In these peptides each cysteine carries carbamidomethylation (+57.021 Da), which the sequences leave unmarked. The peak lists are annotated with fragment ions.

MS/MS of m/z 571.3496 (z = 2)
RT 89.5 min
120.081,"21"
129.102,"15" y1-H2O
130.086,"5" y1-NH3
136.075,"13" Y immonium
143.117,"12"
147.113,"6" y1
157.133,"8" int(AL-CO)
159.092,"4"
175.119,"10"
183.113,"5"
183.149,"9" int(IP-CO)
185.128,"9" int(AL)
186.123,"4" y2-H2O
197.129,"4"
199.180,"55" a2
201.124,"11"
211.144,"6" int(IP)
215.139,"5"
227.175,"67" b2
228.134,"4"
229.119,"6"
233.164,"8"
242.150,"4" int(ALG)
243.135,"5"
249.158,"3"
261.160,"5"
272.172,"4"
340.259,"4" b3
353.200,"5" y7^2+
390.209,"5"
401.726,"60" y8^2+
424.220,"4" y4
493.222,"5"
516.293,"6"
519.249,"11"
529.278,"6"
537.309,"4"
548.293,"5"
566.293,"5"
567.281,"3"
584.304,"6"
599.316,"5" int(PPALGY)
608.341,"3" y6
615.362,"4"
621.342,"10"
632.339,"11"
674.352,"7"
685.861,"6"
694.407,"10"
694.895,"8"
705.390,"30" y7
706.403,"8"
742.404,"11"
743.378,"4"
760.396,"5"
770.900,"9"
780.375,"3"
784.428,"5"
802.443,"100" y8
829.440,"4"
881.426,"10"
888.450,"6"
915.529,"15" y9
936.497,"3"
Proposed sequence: LIIPPALGYGK (0.99)
PTMs: none
Molecular formula: C56H92N12O13
Bonds covered: 6 of 10
Measured neutral mass: 1140.685 Da
Stretches of unproven order: A6-L7, G8-G10

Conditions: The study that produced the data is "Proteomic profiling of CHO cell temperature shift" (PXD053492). This sample is of Cricetulus griseus origin. Conditions of this sample: strain: CHO-K1 (monoclonal antibody producing); material: cells; medium: SFM-II; treatment: 37 °C (no shift). Enzyme: trypsin. Instrument: Orbitrap Eclipse (fragmentation by HCD).